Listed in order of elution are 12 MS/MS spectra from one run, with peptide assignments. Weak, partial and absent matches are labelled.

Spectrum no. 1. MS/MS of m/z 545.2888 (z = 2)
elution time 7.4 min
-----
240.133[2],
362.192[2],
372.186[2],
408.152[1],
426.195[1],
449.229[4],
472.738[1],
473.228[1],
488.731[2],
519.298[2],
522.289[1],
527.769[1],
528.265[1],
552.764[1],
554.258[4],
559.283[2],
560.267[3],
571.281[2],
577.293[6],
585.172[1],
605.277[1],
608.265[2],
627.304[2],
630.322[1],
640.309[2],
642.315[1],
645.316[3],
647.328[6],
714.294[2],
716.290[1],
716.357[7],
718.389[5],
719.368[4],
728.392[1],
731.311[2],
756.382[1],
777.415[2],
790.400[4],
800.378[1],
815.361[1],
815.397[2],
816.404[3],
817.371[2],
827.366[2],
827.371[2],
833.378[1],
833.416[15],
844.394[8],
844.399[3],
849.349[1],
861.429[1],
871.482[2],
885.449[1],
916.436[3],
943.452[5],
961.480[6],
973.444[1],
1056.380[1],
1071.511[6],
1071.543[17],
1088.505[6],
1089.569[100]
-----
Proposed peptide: KQDAQC(cam)LVK
Conf.: 0.99
Alternatives: none in contention
Peak identities:
-----
240.133[2] b2-NH3,
362.192[2] ?,
372.186[2] b3,
408.152[1] ?,
426.195[1] b4-NH3,
449.229[4] ?,
472.738[1] ?,
473.228[1] ?,
488.731[2] ?,
519.298[2] y4,
522.289[1] ?,
527.769[1] ?,
528.265[1] ?,
552.764[1] ?,
554.258[4] b5-NH3,
559.283[2] ?,
560.267[3] ?,
571.281[2] b5,
577.293[6] ?,
585.172[1] ?,
605.277[1] ?,
608.265[2] ?,
627.304[2] ?,
630.322[1] y5-NH3,
640.309[2] ?,
642.315[1] ?,
645.316[3] ?,
647.328[6] ?,
714.294[2] ?,
716.290[1] ?,
716.357[7] ?,
718.389[5] y6,
719.368[4] ?,
728.392[1] ?,
731.311[2] b6,
756.382[1] ?,
777.415[2] ?,
790.400[4] ?,
800.378[1] ?,
815.361[1] ?,
815.397[2] ?,
816.404[3] a7,
817.371[2] ?,
827.366[2] ?,
827.371[2] b7-NH3,
833.378[1] ?,
833.416[15] y7,
844.394[8] ?,
844.399[3] b7,
849.349[1] ?,
861.429[1] ?,
871.482[2] ?,
885.449[1] ?,
916.436[3] ?,
943.452[5] ?,
961.480[6] y8,
973.444[1] ?,
1056.380[1] ?,
1071.511[6] ?,
1071.543[17] ?,
1088.505[6] ?,
1089.569[100] prec
-----

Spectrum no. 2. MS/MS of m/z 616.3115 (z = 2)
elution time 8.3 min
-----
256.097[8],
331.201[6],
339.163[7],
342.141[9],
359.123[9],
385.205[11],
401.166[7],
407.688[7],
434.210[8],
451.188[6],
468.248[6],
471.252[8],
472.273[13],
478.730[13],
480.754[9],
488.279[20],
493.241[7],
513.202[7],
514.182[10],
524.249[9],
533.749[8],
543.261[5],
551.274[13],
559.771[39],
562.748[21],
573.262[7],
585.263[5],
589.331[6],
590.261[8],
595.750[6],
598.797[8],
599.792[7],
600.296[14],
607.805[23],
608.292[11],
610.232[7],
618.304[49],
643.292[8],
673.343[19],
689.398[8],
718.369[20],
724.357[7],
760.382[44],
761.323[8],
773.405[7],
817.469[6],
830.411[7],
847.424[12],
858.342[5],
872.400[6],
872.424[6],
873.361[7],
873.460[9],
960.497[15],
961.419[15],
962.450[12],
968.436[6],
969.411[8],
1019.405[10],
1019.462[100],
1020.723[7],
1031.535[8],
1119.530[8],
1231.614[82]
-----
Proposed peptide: IVGDEETQNVK
Conf.: 0.99
Alternatives: none in contention
Peak identities:
-----
256.097[8] ?,
331.201[6] ?,
339.163[7] ?,
342.141[9] ?,
359.123[9] ?,
385.205[11] b4,
401.166[7] int(VGDE),
407.688[7] ?,
434.210[8] ?,
451.188[6] ?,
468.248[6] ?,
471.252[8] y4-NH3,
472.273[13] ?,
478.730[13] ?,
480.754[9] ?,
488.279[20] y4,
493.241[7] ?,
513.202[7] ?,
514.182[10] ?,
524.249[9] ?,
533.749[8] ?,
543.261[5] ?,
551.274[13] ?,
559.771[39] y10²⁺,
562.748[21] ?,
573.262[7] ?,
585.263[5] ?,
589.331[6] y5,
590.261[8] ?,
595.750[6] ?,
598.797[8] ?,
599.792[7] ?,
600.296[14] ?,
607.805[23] prec-NH3²⁺,
608.292[11] ?,
610.232[7] ?,
618.304[49] ?,
643.292[8] b6,
673.343[19] ?,
689.398[8] ?,
718.369[20] y6,
724.357[7] ?,
760.382[44] ?,
761.323[8] ?,
773.405[7] ?,
817.469[6] ?,
830.411[7] ?,
847.424[12] y7,
858.342[5] ?,
872.400[6] b8,
872.424[6] ?,
873.361[7] ?,
873.460[9] ?,
960.497[15] ?,
961.419[15] ?,
962.450[12] y8,
968.436[6] b9-H2O,
969.411[8] b9-NH3,
1019.405[10] ?,
1019.462[100] y9,
1020.723[7] ?,
1031.535[8] ?,
1119.530[8] ?,
1231.614[82] prec
-----

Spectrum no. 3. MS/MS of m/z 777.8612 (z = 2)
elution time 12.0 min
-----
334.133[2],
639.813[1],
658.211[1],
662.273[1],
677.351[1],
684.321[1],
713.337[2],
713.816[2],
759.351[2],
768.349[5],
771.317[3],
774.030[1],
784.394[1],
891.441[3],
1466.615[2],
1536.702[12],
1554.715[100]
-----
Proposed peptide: EFGISHLGEEHGDK
Conf.: 0.60
Alternatives: none in contention
Peak identities:
-----
334.133[2] ?,
639.813[1] y12²⁺,
658.211[1] ?,
662.273[1] ?,
677.351[1] ?,
684.321[1] ?,
713.337[2] y13²⁺,
713.816[2] ?,
759.351[2] ?,
768.349[5] ?,
771.317[3] y7,
774.030[1] ?,
784.394[1] b7,
891.441[3] ?,
1466.615[2] ?,
1536.702[12] ?,
1554.715[100] prec
-----

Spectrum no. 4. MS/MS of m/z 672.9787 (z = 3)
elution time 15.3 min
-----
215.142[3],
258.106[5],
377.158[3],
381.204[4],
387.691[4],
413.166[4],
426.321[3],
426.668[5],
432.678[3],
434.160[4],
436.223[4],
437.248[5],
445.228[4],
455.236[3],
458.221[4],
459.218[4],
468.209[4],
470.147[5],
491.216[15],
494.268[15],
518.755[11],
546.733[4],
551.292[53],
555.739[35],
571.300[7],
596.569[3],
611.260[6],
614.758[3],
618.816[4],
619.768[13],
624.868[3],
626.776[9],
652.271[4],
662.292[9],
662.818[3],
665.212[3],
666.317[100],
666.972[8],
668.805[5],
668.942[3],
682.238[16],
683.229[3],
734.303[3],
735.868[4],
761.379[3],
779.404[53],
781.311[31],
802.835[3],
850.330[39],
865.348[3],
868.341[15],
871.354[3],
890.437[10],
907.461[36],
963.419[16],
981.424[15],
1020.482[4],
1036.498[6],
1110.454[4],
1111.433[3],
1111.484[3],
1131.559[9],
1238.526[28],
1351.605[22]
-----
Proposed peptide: GHENEDVSLEQLDGGYVR
Conf.: 0.99
Alternatives: none in contention
Peak identities:
-----
215.142[3] ?,
258.106[5] int(EQ),
377.158[3] ?,
381.204[4] y7-H2O²⁺,
387.691[4] ?,
413.166[4] ?,
426.321[3] ?,
426.668[5] ?,
432.678[3] ?,
434.160[4] ?,
436.223[4] ?,
437.248[5] y3,
445.228[4] y8-H2O²⁺,
455.236[3] ?,
458.221[4] int(SLEQ),
459.218[4] ?,
468.209[4] ?,
470.147[5] ?,
491.216[15] b9²⁺,
494.268[15] y4,
518.755[11] y9²⁺,
546.733[4] b10-H2O²⁺,
551.292[53] y5,
555.739[35] b10²⁺,
571.300[7] ?,
596.569[3] ?,
611.260[6] b11-NH3²⁺,
614.758[3] ?,
618.816[4] y11²⁺,
619.768[13] b11²⁺,
624.868[3] ?,
626.776[9] ?,
652.271[4] ?,
662.292[9] ?,
662.818[3] ?,
665.212[3] b6-NH3,
666.317[100] y6,
666.972[8] prec-H2O³⁺,
668.805[5] ?,
668.942[3] ?,
682.238[16] b6,
683.229[3] ?,
734.303[3] ?,
735.868[4] ?,
761.379[3] y7-H2O,
779.404[53] y7,
781.311[31] b7,
802.835[3] ?,
850.330[39] b8-H2O,
865.348[3] ?,
868.341[15] b8,
871.354[3] ?,
890.437[10] y8-NH3,
907.461[36] y8,
963.419[16] b9-H2O,
981.424[15] b9,
1020.482[4] ?,
1036.498[6] y9,
1110.454[4] b10,
1111.433[3] ?,
1111.484[3] ?,
1131.559[9] y10-H2O,
1238.526[28] b11,
1351.605[22] b12
-----

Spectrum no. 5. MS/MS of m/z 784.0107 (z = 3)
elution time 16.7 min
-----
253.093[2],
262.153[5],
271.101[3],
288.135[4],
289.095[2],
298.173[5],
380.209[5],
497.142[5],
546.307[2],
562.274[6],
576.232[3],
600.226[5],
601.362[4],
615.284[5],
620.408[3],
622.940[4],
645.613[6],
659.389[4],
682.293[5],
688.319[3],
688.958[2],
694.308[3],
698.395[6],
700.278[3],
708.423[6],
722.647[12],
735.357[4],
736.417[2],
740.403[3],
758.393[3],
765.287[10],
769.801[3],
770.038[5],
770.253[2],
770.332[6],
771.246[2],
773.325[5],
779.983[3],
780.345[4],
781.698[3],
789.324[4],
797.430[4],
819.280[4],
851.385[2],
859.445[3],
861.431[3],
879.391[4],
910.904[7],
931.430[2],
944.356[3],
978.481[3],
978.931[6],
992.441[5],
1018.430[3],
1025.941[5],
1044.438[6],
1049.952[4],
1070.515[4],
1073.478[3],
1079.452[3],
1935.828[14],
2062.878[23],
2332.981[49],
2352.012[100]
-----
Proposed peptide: WTQC(cam)C(cam)QLFHDDTPVNC(cam)LR
Conf.: 0.90
Alternatives: none in contention
Peak identities:
-----
253.093[2] ?,
262.153[5] ?,
271.101[3] ?,
288.135[4] b2,
289.095[2] ?,
298.173[5] ?,
380.209[5] ?,
497.142[5] ?,
546.307[2] ?,
562.274[6] y4,
576.232[3] b4,
600.226[5] ?,
601.362[4] ?,
615.284[5] ?,
620.408[3] ?,
622.940[4] ?,
645.613[6] y15³⁺,
659.389[4] ?,
682.293[5] ?,
688.319[3] ?,
688.958[2] ?,
694.308[3] ?,
698.395[6] ?,
700.278[3] ?,
708.423[6] ?,
722.647[12] ?,
735.357[4] y12-NH3²⁺,
736.417[2] ?,
740.403[3] ?,
758.393[3] y6,
765.287[10] ?,
769.801[3] ?,
770.038[5] ?,
770.253[2] ?,
770.332[6] ?,
771.246[2] ?,
773.325[5] ?,
779.983[3] ?,
780.345[4] ?,
781.698[3] ?,
789.324[4] ?,
797.430[4] ?,
819.280[4] ?,
851.385[2] ?,
859.445[3] y7,
861.431[3] ?,
879.391[4] y14-NH3²⁺,
910.904[7] ?,
931.430[2] ?,
944.356[3] ?,
978.481[3] ?,
978.931[6] ?,
992.441[5] ?,
1018.430[3] ?,
1025.941[5] ?,
1044.438[6] ?,
1049.952[4] ?,
1070.515[4] ?,
1073.478[3] y17-H2O²⁺,
1079.452[3] b17-H2O²⁺,
1935.828[14] ?,
2062.878[23] y16,
2332.981[49] ?,
2352.012[100] ?
-----

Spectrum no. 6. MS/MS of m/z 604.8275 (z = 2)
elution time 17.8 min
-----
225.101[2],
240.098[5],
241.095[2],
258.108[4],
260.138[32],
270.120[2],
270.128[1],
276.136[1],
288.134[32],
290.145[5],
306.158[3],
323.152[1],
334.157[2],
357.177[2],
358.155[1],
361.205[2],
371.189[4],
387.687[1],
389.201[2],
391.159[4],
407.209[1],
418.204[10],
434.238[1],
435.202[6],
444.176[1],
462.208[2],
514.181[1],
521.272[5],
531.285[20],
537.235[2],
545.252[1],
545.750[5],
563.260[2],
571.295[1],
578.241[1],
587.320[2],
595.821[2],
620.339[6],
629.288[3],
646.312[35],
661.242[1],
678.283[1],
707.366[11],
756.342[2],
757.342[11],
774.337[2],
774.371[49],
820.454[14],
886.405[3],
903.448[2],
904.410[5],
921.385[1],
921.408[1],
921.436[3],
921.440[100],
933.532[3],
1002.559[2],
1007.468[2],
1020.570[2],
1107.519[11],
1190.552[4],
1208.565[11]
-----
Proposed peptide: STSLISVSTWK
Conf.: 0.90
Alternatives: none in contention
Peak identities:
-----
225.101[2] ?,
240.098[5] ?,
241.095[2] ?,
258.108[4] b3-H2O,
260.138[32] ?,
270.120[2] ?,
270.128[1] ?,
276.136[1] ?,
288.134[32] ?,
290.145[5] ?,
306.158[3] ?,
323.152[1] ?,
334.157[2] ?,
357.177[2] ?,
358.155[1] ?,
361.205[2] a4,
371.189[4] b4-H2O,
387.687[1] ?,
389.201[2] b4,
391.159[4] ?,
407.209[1] ?,
418.204[10] ?,
434.238[1] y3,
435.202[6] ?,
444.176[1] ?,
462.208[2] ?,
514.181[1] ?,
521.272[5] y4,
531.285[20] ?,
537.235[2] ?,
545.252[1] ?,
545.750[5] ?,
563.260[2] ?,
571.295[1] ?,
578.241[1] ?,
587.320[2] ?,
595.821[2] prec-H2O²⁺,
620.339[6] y5,
629.288[3] ?,
646.312[35] ?,
661.242[1] ?,
678.283[1] ?,
707.366[11] y6,
756.342[2] ?,
757.342[11] ?,
774.337[2] ?,
774.371[49] ?,
820.454[14] y7,
886.405[3] ?,
903.448[2] ?,
904.410[5] ?,
921.385[1] ?,
921.408[1] ?,
921.436[3] ?,
921.440[100] ?,
933.532[3] y8,
1002.559[2] y9-H2O,
1007.468[2] ?,
1020.570[2] y9,
1107.519[11] ?,
1190.552[4] ?,
1208.565[11] ?
-----
Probably mixed in: TWFQDLQDR (2+, m/z 604.79): 288.134 b2; 290.145 y2; 418.204 y3; 435.202 b3; 531.285 y4; 563.260 b4; 646.312 y5; 678.283 b5; 774.371 y6; 921.440 y7; 1107.519 y8

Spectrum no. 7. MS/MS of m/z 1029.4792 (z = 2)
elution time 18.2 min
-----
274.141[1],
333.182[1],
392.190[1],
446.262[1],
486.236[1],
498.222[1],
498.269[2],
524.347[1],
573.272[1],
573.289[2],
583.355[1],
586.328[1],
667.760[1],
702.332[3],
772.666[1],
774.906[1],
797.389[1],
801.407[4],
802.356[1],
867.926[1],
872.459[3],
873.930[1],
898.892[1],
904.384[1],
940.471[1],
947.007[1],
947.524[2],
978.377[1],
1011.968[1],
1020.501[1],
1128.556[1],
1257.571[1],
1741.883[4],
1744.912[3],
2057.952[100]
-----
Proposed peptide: (ac)-SSLKDEVPTETSEDFGFK
Conf.: 0.90
Alternatives: none in contention
Peak identities:
-----
274.141[1] ?,
333.182[1] ?,
392.190[1] ?,
446.262[1] ?,
486.236[1] ?,
498.222[1] ?,
498.269[2] y4,
524.347[1] ?,
573.272[1] ?,
573.289[2] b5,
583.355[1] ?,
586.328[1] ?,
667.760[1] ?,
702.332[3] b6,
772.666[1] ?,
774.906[1] ?,
797.389[1] ?,
801.407[4] b7,
802.356[1] ?,
867.926[1] ?,
872.459[3] ?,
873.930[1] ?,
898.892[1] ?,
904.384[1] ?,
940.471[1] ?,
947.007[1] ?,
947.524[2] ?,
978.377[1] ?,
1011.968[1] ?,
1020.501[1] ?,
1128.556[1] b10,
1257.571[1] y11,
1741.883[4] ?,
1744.912[3] ?,
2057.952[100] prec
-----

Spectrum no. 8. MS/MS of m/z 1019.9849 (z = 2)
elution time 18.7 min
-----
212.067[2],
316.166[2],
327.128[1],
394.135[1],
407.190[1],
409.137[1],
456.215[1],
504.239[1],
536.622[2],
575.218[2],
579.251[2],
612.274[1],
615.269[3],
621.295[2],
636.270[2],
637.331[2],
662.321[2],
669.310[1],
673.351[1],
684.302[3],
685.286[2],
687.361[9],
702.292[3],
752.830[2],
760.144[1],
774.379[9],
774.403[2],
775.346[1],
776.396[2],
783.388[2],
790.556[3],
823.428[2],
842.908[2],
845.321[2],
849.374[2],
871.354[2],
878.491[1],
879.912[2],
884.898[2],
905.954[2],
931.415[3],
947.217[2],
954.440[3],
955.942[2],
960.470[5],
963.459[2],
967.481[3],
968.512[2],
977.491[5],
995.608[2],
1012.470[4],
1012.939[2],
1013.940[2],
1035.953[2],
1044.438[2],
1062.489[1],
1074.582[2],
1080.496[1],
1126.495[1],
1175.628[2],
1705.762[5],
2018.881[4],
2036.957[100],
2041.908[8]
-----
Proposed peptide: (ac)-STQQQSYTIWSPQDTVK
Conf.: 0.90
Alternatives: none in contention
Peak identities:
-----
212.067[2] ?,
316.166[2] ?,
327.128[1] ?,
394.135[1] ?,
407.190[1] ?,
409.137[1] ?,
456.215[1] ?,
504.239[1] ?,
536.622[2] ?,
575.218[2] ?,
579.251[2] ?,
612.274[1] ?,
615.269[3] b5,
621.295[2] ?,
636.270[2] ?,
637.331[2] ?,
662.321[2] ?,
669.310[1] ?,
673.351[1] ?,
684.302[3] ?,
685.286[2] ?,
687.361[9] y6,
702.292[3] b6,
752.830[2] ?,
760.144[1] ?,
774.379[9] ?,
774.403[2] ?,
775.346[1] ?,
776.396[2] ?,
783.388[2] ?,
790.556[3] ?,
823.428[2] ?,
842.908[2] ?,
845.321[2] ?,
849.374[2] ?,
871.354[2] ?,
878.491[1] ?,
879.912[2] ?,
884.898[2] ?,
905.954[2] ?,
931.415[3] ?,
947.217[2] ?,
954.440[3] ?,
955.942[2] ?,
960.470[5] y8,
963.459[2] ?,
967.481[3] ?,
968.512[2] ?,
977.491[5] ?,
995.608[2] ?,
1012.470[4] ?,
1012.939[2] ?,
1013.940[2] ?,
1035.953[2] ?,
1044.438[2] ?,
1062.489[1] ?,
1074.582[2] ?,
1080.496[1] ?,
1126.495[1] ?,
1175.628[2] ?,
1705.762[5] ?,
2018.881[4] ?,
2036.957[100] ?,
2041.908[8] ?
-----

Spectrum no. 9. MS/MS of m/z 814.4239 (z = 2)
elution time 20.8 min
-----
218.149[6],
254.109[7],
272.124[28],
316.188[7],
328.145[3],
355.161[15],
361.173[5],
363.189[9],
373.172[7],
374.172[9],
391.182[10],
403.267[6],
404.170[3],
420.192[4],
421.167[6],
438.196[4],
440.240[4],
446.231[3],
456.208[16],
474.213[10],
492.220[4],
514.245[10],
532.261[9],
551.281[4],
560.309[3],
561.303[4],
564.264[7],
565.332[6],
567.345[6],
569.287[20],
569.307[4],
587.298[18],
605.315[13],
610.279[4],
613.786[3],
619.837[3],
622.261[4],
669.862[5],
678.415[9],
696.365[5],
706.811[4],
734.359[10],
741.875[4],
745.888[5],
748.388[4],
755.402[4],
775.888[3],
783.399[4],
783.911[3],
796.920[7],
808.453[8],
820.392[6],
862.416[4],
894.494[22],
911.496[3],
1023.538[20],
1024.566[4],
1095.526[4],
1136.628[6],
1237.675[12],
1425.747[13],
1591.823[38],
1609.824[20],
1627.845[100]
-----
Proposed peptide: TTSTTLESELYAIAK
Conf.: 0.99
Alternatives: none in contention
Peak identities:
-----
218.149[6] y2,
254.109[7] ?,
272.124[28] b3-H2O,
316.188[7] int(TTL),
328.145[3] ?,
355.161[15] ?,
361.173[5] ?,
363.189[9] a4,
373.172[7] b4-H2O,
374.172[9] ?,
391.182[10] b4,
403.267[6] ?,
404.170[3] ?,
420.192[4] ?,
421.167[6] ?,
438.196[4] ?,
440.240[4] ?,
446.231[3] ?,
456.208[16] ?,
474.213[10] b5-H2O,
492.220[4] ?,
514.245[10] ?,
532.261[9] ?,
551.281[4] ?,
560.309[3] y10-NH3²⁺,
561.303[4] ?,
564.264[7] ?,
565.332[6] y5,
567.345[6] ?,
569.287[20] ?,
569.307[4] ?,
587.298[18] b6-H2O,
605.315[13] b6,
610.279[4] ?,
613.786[3] ?,
619.837[3] ?,
622.261[4] ?,
669.862[5] y12²⁺,
678.415[9] y6,
696.365[5] ?,
706.811[4] ?,
734.359[10] b7,
741.875[4] ?,
745.888[5] ?,
748.388[4] ?,
755.402[4] ?,
775.888[3] ?,
783.399[4] ?,
783.911[3] ?,
796.920[7] ?,
808.453[8] ?,
820.392[6] ?,
862.416[4] ?,
894.494[22] y8,
911.496[3] ?,
1023.538[20] y9,
1024.566[4] ?,
1095.526[4] ?,
1136.628[6] y10,
1237.675[12] y11,
1425.747[13] y13,
1591.823[38] ?,
1609.824[20] ?,
1627.845[100] prec
-----

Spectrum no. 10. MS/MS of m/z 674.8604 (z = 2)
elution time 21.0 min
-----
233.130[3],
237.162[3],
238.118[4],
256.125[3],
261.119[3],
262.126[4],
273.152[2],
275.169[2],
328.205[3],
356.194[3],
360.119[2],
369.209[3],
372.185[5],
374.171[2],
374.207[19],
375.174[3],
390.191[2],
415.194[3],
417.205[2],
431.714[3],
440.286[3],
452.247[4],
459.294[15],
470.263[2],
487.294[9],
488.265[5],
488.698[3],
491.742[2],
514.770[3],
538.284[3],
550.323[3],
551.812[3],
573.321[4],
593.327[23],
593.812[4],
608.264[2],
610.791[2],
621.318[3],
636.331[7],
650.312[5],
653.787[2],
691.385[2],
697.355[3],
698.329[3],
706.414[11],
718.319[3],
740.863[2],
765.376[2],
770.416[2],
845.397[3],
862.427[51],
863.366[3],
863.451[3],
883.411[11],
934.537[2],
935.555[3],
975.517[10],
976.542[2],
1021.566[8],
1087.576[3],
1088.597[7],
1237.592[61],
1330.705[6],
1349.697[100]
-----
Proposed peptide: YPLLPEFVQDK
Conf.: 0.99
Alternatives: none in contention
Peak identities:
-----
233.130[3] a2,
237.162[3] ?,
238.118[4] ?,
256.125[3] ?,
261.119[3] b2,
262.126[4] ?,
273.152[2] ?,
275.169[2] ?,
328.205[3] ?,
356.194[3] b3-H2O,
360.119[2] ?,
369.209[3] ?,
372.185[5] y3-H2O,
374.171[2] int(PEF),
374.207[19] b3,
375.174[3] ?,
390.191[2] y3,
415.194[3] ?,
417.205[2] ?,
431.714[3] y7²⁺,
440.286[3] ?,
452.247[4] ?,
459.294[15] a4,
470.263[2] ?,
487.294[9] b4,
488.265[5] y8²⁺,
488.698[3] ?,
491.742[2] ?,
514.770[3] ?,
538.284[3] ?,
550.323[3] int(PLLPE),
551.812[3] ?,
573.321[4] ?,
593.327[23] y10²⁺,
593.812[4] ?,
608.264[2] ?,
610.791[2] ?,
621.318[3] ?,
636.331[7] y5,
650.312[5] ?,
653.787[2] ?,
691.385[2] ?,
697.355[3] ?,
698.329[3] ?,
706.414[11] ?,
718.319[3] ?,
740.863[2] ?,
765.376[2] y6,
770.416[2] ?,
845.397[3] y7-NH3,
862.427[51] y7,
863.366[3] ?,
863.451[3] ?,
883.411[11] ?,
934.537[2] ?,
935.555[3] ?,
975.517[10] y8,
976.542[2] ?,
1021.566[8] ?,
1087.576[3] b9,
1088.597[7] y9,
1237.592[61] ?,
1330.705[6] ?,
1349.697[100] ?
-----

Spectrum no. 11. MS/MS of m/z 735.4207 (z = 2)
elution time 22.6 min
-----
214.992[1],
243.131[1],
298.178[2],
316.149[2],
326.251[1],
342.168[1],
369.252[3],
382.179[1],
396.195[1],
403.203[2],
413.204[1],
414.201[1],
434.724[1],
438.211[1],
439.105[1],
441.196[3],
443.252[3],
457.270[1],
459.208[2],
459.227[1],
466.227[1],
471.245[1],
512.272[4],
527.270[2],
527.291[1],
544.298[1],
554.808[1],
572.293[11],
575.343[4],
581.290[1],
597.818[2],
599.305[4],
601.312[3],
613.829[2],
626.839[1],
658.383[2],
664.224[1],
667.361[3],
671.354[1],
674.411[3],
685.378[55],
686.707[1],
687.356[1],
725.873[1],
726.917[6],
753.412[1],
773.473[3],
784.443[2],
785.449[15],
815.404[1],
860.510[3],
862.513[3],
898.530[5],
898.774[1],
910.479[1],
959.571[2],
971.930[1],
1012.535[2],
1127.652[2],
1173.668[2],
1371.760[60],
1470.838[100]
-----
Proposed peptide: EITDLLVPAELTR
Conf.: 0.85
Alternatives: none in contention
Peak identities:
-----
214.992[1] ?,
243.131[1] b2,
298.178[2] ?,
316.149[2] ?,
326.251[1] ?,
342.168[1] ?,
369.252[3] ?,
382.179[1] ?,
396.195[1] ?,
403.203[2] ?,
413.204[1] ?,
414.201[1] ?,
434.724[1] ?,
438.211[1] ?,
439.105[1] ?,
441.196[3] b4-H2O,
443.252[3] ?,
457.270[1] ?,
459.208[2] b4,
459.227[1] ?,
466.227[1] ?,
471.245[1] ?,
512.272[4] int(PAELT),
527.270[2] ?,
527.291[1] ?,
544.298[1] a5,
554.808[1] ?,
572.293[11] b5,
575.343[4] ?,
581.290[1] ?,
597.818[2] ?,
599.305[4] ?,
601.312[3] ?,
613.829[2] ?,
626.839[1] ?,
658.383[2] ?,
664.224[1] ?,
667.361[3] b6-H2O,
671.354[1] ?,
674.411[3] ?,
685.378[55] b6,
686.707[1] ?,
687.356[1] ?,
725.873[1] ?,
726.917[6] ?,
753.412[1] ?,
773.473[3] ?,
784.443[2] b7,
785.449[15] y7,
815.404[1] ?,
860.510[3] ?,
862.513[3] ?,
898.530[5] y8,
898.774[1] ?,
910.479[1] ?,
959.571[2] ?,
971.930[1] ?,
1012.535[2] ?,
1127.652[2] ?,
1173.668[2] ?,
1371.760[60] ?,
1470.838[100] ?
-----

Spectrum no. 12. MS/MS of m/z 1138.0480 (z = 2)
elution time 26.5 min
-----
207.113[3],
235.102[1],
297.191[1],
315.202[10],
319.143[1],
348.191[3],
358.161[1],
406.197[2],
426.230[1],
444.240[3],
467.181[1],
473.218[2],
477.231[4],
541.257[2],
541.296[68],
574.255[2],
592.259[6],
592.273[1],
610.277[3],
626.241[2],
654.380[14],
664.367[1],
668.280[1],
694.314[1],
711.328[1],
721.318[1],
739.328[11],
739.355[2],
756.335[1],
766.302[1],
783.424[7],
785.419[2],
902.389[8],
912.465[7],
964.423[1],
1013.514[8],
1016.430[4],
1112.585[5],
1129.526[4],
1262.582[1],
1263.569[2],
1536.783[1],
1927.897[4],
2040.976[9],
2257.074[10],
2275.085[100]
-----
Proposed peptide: AYLEDFYNFVTEEIPEPAK
Conf.: 0.99
Alternatives: none in contention
Peak identities:
-----
207.113[3] a2,
235.102[1] ?,
297.191[1] y3-H2O,
315.202[10] y3,
319.143[1] ?,
348.191[3] b3,
358.161[1] int(LED),
406.197[2] int(YLE),
426.230[1] y4-H2O,
444.240[3] y4,
467.181[1] ?,
473.218[2] ?,
477.231[4] b4,
541.257[2] ?,
541.296[68] y5,
574.255[2] b5-H2O,
592.259[6] b5,
592.273[1] ?,
610.277[3] ?,
626.241[2] ?,
654.380[14] y6,
664.367[1] ?,
668.280[1] ?,
694.314[1] ?,
711.328[1] a6,
721.318[1] b6-H2O,
739.328[11] b6,
739.355[2] ?,
756.335[1] ?,
766.302[1] ?,
783.424[7] y7,
785.419[2] ?,
902.389[8] b7,
912.465[7] y8,
964.423[1] ?,
1013.514[8] y9,
1016.430[4] b8,
1112.585[5] y10,
1129.526[4] prec-NH3²⁺,
1262.582[1] b10,
1263.569[2] ?,
1536.783[1] ?,
1927.897[4] y16,
2040.976[9] y17,
2257.074[10] ?,
2275.085[100] prec
-----

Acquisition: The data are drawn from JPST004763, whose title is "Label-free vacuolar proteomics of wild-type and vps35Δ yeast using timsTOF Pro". Sample source (organism): Saccharomyces cerevisiae. Isolated vacuoles digested with the iST kit; label-free DDA-PASEF on a timsTOF Pro; searched against UniProt yeast with PEAKS Studio X at 1% FDR. Recorded for this sample: strain: BY4741; material: isolated vacuoles; genotype: vps35 deletion; time: stationary phase. The protease here was trypsin. What were the spectra measured on? timsTOF Pro.